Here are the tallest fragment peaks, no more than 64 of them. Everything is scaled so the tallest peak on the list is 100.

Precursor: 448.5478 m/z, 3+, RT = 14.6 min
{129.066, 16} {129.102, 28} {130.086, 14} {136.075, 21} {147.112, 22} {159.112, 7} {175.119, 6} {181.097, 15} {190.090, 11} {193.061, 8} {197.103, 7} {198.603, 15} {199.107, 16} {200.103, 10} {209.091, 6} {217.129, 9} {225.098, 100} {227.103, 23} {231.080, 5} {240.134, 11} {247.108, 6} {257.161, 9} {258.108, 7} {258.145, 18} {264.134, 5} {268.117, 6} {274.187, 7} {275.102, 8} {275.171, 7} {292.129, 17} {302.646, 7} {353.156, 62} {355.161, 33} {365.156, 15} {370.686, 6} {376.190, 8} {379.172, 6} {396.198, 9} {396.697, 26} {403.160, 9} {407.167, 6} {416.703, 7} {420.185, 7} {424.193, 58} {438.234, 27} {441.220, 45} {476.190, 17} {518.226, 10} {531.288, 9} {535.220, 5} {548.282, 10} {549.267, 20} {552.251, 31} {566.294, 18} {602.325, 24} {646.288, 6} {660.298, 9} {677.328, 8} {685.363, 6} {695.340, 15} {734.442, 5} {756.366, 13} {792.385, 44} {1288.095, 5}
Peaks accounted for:
147.112	y1
275.171	y2
438.234	y3
566.294	y4
695.340	y5
792.385	y6
396.697	y6 2+
225.098	b2
353.156	b3
424.193	b4
552.251	b5
129.102	y1-H2O
130.086	y1-NH3
257.161	y2-H2O
258.145	y2-NH3
548.282	y4-H2O
549.267	y4-NH3
677.328	y5-H2O
407.167	b4-NH3
535.220	b5-NH3
268.117	b5-NH3 2+
197.103	a2
396.198	a4
199.107	internal PE-CO
200.103	internal QA
209.091	internal PE-H2O
227.103	internal PE
258.108	internal EQ
264.134	internal QY-CO
292.129	internal QY
355.161	internal QPE
420.185	internal QYQ
518.226	internal PEQY
136.075	Y immonium
Peptide: SHQAQPEQYQK
Est. probability: 0.99
Modified residues: none
Chemical formula: C57H86N18O20
Monoisotopic mass: 1342.6266 Da
Precursor error: -3.7 ppm
Matched intensity: 69%
Backbone bonds with an ion: 9 of 10
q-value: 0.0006
Source protein: LysM domain-containing protein (AXG93_4448s1050, A0A176VD03)
Position in protein: 875-885
Neutral mass: 1342.622 Da
Termini: one end was not made by the enzyme
Residues the ladder does not order: S1-H2

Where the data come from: The specimen is from Marchantia polymorpha. Digest: trypsin. Note that the data were acquired on Orbitrap Exploris 480 with HCD fragmentation.